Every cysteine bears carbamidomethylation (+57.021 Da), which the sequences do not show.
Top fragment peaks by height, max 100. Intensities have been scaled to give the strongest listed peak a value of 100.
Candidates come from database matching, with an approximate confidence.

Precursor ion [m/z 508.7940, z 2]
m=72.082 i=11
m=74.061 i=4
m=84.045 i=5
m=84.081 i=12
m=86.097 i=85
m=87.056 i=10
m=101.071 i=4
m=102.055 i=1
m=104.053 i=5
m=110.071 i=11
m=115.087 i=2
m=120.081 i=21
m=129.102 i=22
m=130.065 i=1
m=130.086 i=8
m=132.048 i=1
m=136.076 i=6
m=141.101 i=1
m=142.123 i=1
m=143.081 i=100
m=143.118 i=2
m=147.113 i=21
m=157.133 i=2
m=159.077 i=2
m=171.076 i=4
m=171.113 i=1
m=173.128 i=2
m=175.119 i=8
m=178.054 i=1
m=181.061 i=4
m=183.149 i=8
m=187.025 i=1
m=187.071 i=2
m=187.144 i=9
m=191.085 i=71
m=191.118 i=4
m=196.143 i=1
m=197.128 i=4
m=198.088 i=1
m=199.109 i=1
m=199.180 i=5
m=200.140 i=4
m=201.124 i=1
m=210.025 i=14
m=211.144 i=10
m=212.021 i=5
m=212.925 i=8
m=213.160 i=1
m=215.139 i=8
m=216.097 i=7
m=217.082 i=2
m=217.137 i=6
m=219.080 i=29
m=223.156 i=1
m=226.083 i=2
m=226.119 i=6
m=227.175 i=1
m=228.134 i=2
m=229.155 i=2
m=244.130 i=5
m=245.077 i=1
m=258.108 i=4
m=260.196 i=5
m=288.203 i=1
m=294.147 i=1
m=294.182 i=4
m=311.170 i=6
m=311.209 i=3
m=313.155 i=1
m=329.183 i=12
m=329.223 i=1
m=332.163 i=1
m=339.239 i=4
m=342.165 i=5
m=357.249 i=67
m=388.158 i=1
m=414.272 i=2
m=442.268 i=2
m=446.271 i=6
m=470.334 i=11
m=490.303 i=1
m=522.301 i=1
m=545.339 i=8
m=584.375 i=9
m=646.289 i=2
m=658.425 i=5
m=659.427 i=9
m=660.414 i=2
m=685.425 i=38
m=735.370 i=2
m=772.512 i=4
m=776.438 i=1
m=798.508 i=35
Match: SMITNLPLK [99%]
Mods: none
Chemical formula: C45H81N11O13S
Calculated mass: 1015.5736 Da
Intensity explained: 61%
Bond coverage: 7 of 8
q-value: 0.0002
Measured neutral mass: 1015.573 Da
Order not shown by the fragments: S1-M2
Peak annotations: 74.061 is Imm-T; 84.081 is Imm-K-NH3; 86.097 is Imm-L/I; 87.056 is Imm-N; 104.053 is Imm-M; 129.102 is y1-H2O; 130.086 is y1-NH3; 147.113 is y1; 183.149 is internal LP-CO; 187.144 is internal IT-CO; 191.085 is a2; 197.128 is internal IT-H2O; 198.088 is internal TN-H2O; 200.140 is internal NL-CO; 211.144 is internal LP; 215.139 is internal IT; 216.097 is internal TN; 219.080 is b2; 228.134 is internal NL; 260.196 is y2; 311.170 is internal ITN-H2O; 329.183 is internal ITN; 332.163 is b3; 339.239 is y3-H2O; 357.249 is y3; 442.268 is internal ITNL; 470.334 is y4; 584.375 is y5; 685.425 is y6; 798.508 is y7

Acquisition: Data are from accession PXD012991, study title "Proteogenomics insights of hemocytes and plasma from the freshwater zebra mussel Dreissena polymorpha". Sample source (organism): Dreissena polymorpha. Proteins were proteolysed with trypsin. Note that the instrument was Q Exactive.